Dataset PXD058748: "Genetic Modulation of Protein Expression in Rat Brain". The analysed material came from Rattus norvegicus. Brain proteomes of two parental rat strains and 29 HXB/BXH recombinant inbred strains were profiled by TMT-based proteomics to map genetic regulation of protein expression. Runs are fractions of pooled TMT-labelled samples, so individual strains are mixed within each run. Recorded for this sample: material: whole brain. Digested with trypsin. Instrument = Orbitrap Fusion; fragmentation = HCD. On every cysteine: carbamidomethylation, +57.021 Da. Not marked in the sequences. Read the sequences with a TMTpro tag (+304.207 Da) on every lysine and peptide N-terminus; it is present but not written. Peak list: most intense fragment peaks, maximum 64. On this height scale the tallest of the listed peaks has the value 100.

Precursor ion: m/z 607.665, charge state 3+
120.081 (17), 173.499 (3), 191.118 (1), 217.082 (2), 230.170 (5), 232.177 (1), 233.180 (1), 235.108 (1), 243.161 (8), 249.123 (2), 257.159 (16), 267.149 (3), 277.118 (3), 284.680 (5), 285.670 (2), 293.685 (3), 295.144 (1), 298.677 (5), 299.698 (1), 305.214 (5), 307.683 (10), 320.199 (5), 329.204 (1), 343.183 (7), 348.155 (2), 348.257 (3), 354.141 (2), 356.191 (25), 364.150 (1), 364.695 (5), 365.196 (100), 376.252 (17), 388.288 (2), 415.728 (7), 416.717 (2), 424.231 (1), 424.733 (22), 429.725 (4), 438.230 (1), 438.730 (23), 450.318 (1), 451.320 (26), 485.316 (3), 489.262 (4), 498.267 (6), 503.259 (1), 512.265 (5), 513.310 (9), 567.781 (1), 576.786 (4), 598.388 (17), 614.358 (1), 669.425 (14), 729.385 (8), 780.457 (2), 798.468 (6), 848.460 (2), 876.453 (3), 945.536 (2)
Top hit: AHTDFFEAFK
Posterior probability: 99%
Mods: only the fixed ones; Backbone bonds with an ion: 9 of 9
What each peak is: {"imm. F": 120.081, "int TD": 217.082, "int FE-CO": 249.123, "b(2)²⁺": 257.159, "int FF-CO": 267.149, "int FE": 277.118, "int FF": 295.144, "b(3)-H2O²⁺": 298.677, "y(2)²⁺": 299.698, "cleaved tag": 305.214, "b(3)²⁺": 307.683, "int FEA": 348.155, "a(1)": 348.257, "int HTD": 354.141, "b(4)-H2O²⁺": 356.191, "int TDF": 364.150, "b(4)²⁺": 365.196, "b(1)": 376.252, "b(5)-H2O²⁺": 429.725, "b(5)²⁺": 438.730, "y(1)": 451.320, "a(2)": 485.316, "b(6)-H2O²⁺": 503.259, "b(6)²⁺": 512.265, "b(2)": 513.310, "b(7)-H2O²⁺": 567.781, "b(7)²⁺": 576.786, "y(2)": 598.388, "b(3)": 614.358, "y(3)": 669.425, "b(4)": 729.385, "y(4)-H2O": 780.457, "y(4)": 798.468, "a(5)": 848.460, "b(5)": 876.453, "y(5)": 945.536}